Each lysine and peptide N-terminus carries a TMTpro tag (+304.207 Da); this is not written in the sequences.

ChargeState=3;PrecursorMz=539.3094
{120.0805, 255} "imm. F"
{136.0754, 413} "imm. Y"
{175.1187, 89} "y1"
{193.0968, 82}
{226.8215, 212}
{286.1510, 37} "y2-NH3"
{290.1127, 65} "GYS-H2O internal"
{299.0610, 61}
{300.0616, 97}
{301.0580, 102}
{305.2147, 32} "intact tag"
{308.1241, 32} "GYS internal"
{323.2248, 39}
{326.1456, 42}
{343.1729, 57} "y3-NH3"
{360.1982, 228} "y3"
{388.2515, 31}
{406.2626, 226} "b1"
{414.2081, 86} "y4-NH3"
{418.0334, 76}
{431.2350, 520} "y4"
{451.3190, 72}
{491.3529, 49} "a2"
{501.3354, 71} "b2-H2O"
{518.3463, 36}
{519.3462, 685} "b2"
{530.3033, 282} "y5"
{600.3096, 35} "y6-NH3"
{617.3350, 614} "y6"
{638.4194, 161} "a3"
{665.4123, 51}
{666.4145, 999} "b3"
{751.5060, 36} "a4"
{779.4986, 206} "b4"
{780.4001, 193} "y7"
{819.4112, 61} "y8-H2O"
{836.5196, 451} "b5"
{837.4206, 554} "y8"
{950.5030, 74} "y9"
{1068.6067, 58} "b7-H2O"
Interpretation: TLFLGYSVAGQR
Estimated confidence: near certain
PTMs: only the fixed ones
Chemical formula: C68[13C]7H119N17[15N]2O20
Cleavages seen: 10 of 11
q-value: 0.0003

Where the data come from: The sample was digested using trypsin. What were the spectra measured on? Orbitrap Fusion Lumos.